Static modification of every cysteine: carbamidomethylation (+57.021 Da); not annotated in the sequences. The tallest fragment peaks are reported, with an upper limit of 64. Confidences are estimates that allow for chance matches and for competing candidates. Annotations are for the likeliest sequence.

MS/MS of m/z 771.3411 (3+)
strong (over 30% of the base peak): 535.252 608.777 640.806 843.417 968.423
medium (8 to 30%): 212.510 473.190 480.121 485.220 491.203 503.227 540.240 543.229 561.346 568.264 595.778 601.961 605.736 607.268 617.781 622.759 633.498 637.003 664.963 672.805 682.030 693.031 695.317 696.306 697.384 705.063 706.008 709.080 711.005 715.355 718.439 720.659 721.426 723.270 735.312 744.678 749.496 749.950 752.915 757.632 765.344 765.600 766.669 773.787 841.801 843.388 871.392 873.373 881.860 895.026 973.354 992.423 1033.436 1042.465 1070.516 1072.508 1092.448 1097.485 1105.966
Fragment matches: 607.268 y5; 871.392 y7; 968.423 y8; 735.312 y12^2; 1042.465 y17^2; 843.417 b7; 535.252 b9^2; 608.777 b10^2; 672.805 b11^2; 540.240 y9-NH3^2; 765.344 p-H2O^3
Ranked matches:
  LDTLRDEPEM(+15.99)QPTYEMAEK, good
Modifications: oxidation on M10; Formula: C97H154N24O37S2; Explained intensity: 32%; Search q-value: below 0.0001; Measured neutral mass: 2311.001 Da

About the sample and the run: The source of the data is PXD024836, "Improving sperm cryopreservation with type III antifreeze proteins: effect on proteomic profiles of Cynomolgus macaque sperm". Experimental condition: organism: Macaca fascicularis; material: sperm. Proteins were digested with trypsin. Instrument used: timsTOF Pro.